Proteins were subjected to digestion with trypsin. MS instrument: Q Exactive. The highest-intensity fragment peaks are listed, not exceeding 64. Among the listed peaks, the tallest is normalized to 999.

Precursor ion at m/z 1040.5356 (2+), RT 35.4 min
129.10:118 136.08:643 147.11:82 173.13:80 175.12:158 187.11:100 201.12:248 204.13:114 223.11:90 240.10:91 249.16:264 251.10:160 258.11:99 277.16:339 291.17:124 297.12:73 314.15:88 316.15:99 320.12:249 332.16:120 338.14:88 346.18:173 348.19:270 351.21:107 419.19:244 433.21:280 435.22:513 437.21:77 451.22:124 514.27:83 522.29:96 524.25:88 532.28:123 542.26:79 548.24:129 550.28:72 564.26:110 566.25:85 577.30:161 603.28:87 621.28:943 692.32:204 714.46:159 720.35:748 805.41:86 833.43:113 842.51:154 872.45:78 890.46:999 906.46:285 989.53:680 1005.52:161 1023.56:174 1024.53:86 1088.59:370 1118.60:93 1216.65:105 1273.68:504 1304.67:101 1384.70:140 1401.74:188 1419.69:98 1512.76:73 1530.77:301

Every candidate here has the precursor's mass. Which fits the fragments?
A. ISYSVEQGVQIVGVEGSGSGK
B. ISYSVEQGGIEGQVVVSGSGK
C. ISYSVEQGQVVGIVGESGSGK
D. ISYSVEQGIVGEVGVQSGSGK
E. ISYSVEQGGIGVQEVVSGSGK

Best fit: C

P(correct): 99%
Identified fragments: y1 147.11 | y2 204.13 | y3 291.17 | y4 348.19 | y5 435.22 | y6 564.26 | y7 621.28 | y8 720.35 | y9 833.43 | y10 890.46 | y11 989.53 | y12 1088.59 | y13 1216.65 | y14 1273.68 | y15 1401.74 | y16 1530.77 | b2 201.12 | b4 451.22 | b5 550.28 | y1-H2O 129.10 | y2-NH3 187.11 | y7-H2O 603.28 | y10-H2O 872.45 | y15-NH3 1384.70 | y16-H2O 1512.76 | b3-H2O 346.18 | b4-H2O 433.21 | b5-H2O 532.28 | a2 173.13 | a5 522.29 | int. SY-CO 223.11 | int. EQ-H2O 240.10 | int. SY 251.10 | int. EQ 258.11 | int. QGQ 314.15 | int. SVE 316.15 | int. SYS-H2O 320.12 | int. SYS 338.14 | int. SYSV 437.21 | Y immonium 136.08